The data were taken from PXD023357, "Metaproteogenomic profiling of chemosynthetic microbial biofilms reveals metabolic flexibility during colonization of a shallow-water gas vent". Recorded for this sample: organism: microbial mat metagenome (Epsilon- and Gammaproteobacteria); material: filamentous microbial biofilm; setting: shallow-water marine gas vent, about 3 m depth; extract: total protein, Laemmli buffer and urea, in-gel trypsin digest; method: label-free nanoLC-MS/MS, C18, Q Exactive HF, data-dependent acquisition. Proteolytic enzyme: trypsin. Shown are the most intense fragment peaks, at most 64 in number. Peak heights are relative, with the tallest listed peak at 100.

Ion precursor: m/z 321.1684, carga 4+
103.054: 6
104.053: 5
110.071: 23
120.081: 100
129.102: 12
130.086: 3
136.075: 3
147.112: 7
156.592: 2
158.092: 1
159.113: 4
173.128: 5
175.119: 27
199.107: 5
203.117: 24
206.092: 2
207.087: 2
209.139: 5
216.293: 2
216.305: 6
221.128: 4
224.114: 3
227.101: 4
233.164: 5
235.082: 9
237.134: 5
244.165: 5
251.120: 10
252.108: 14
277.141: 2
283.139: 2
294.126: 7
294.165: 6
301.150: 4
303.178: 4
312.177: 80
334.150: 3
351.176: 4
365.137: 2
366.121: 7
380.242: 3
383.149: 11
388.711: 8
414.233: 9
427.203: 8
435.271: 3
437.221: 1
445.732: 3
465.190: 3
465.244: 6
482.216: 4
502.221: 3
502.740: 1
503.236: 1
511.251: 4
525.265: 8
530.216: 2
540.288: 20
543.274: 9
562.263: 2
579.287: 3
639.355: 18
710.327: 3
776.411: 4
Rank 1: IFMNHVLDHR - 0.99
Chemical formula: C57H88N18O14S; Mass error: -0.2 ppm; Matched intensity: 67%; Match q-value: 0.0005
What each peak is: {"104.053": "M immonium", "110.071": "H immonium", "120.081": "F immonium", "156.592": "y2++", "158.092": "y1-NH3", "175.119": "y1", "209.139": "internal-HV-CO", "224.114": "internal-NH-CO", "233.164": "a2", "237.134": "internal-HV", "252.108": "internal-NH", "294.165": "y2-H2O", "312.177": "y2", "351.176": "internal-NHV", "383.149": "internal-MNH", "388.711": "y6++", "427.203": "y3", "437.221": "y7-NH3++", "445.732": "y7++", "465.244": "internal-HVLD", "482.216": "internal-MNHV", "502.740": "y8-NH3++", "511.251": "y8++", "530.216": "internal-FMNH", "540.288": "y4", "639.355": "y5", "776.411": "y6"}